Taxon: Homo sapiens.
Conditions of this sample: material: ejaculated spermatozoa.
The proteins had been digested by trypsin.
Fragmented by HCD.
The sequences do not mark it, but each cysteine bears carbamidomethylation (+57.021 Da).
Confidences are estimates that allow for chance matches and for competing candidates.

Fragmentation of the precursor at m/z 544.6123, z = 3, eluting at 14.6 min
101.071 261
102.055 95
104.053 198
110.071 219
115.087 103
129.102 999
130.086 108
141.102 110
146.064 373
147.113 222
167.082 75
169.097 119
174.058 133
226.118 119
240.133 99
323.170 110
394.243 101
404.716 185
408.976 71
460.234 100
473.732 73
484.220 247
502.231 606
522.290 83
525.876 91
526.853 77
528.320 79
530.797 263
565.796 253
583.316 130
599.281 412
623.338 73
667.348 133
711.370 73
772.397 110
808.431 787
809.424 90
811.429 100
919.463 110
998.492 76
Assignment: [Acetyl]-MEKAPPQPQHEGLK (confidence 99%)
Formula: C71H114N20O22S | Precursor error: +0.8 ppm | Backbone bonds with an ion: 7 of 13 | From protein: IQ domain-containing protein N (IQCN, Q9H0B3) | Position in protein: 47-60 | Protein's organism: Homo sapiens | Measured neutral mass: 1630.815 Da | Order not fixed by the main ion series: E2-A4, P6-Q7, H10-L13
Assignments: y1 (147.113), y5 (583.316), y6 (711.370), y7 (808.431), y7(2+) (404.716), y10(2+) (565.796), b1 (174.058), b4 (502.231), b5 (599.281), y1-H2O (129.102), y1-NH3 (130.086), y8-NH3 (919.463), y8-NH3(2+) (460.234), b4-H2O (484.220), a1 (146.064), AP-CO internal (141.102), AP internal (169.097), PQ internal (226.118), PPQ internal (323.170), KAPP internal (394.243), imm Q (101.071), imm E (102.055), imm M (104.053), imm H (110.071)